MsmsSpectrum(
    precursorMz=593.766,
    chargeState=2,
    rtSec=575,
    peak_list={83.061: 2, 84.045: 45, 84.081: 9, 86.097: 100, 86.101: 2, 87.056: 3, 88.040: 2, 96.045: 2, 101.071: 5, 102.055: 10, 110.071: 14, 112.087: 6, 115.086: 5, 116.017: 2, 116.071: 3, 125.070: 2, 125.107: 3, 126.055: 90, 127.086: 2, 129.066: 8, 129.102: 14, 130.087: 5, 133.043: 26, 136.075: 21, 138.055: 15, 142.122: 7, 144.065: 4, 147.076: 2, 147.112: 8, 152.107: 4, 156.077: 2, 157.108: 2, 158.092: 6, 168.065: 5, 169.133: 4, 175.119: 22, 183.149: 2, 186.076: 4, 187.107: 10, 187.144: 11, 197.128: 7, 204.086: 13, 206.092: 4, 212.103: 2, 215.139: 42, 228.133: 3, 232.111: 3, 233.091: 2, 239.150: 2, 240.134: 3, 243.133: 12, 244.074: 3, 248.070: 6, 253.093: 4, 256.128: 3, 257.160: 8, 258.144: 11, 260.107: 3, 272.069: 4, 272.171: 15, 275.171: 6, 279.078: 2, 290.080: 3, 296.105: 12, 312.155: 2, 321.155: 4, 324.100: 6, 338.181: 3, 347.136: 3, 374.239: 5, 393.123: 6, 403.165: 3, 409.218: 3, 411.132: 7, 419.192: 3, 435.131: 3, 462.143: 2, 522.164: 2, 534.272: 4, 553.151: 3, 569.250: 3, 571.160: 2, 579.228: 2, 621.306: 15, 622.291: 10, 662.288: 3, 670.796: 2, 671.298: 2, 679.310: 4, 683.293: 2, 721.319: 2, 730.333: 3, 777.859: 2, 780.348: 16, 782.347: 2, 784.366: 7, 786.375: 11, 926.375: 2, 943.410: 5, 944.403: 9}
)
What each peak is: 86.10 = Imm-L/I | 84.05 = Imm-E-18 | 215.14 = a2 | 133.04 = Imm-C(cam) | 136.08 = Imm-Y | 621.31 = y5 | 129.10 = y1-18 | 243.13 = b2 | 258.14 = y2-17 | 102.06 = Imm-E | 944.40 = y7 | 84.08 = Imm-K-17 | 257.16 = y2-18 | 147.11 = y1 | 784.37 = y6 | 411.13 = internal C[Carbamidomethyl]YS | 275.17 = y2 | 393.12 = internal C[Carbamidomethyl]YS-18 | 130.09 = y1-17 | 374.24 = y3 | 101.07 = Imm-Q | 534.27 = y4 | 403.17 = b3 | 347.14 = internal SC[Carbamidomethyl]V | 926.38 = y7-18 | 571.16 = internal C[Carbamidomethyl]YSC[Carbamidomethyl]
Plausible peptides:
#1 LEC[Carbamidomethyl]YSC[Carbamidomethyl]VQK 95%
Modified residues: carbamidomethylation on C3 and carbamidomethylation on C6; Bonds covered: 7 of 8; Organism: Homo sapiens; Neutral mass: 1185.517 Da

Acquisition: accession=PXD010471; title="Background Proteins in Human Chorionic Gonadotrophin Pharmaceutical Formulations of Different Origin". Origin (species): Homo sapiens. Protein digestion was performed with trypsin. Recorded with HCD fragmentation (instrument: Q Exactive).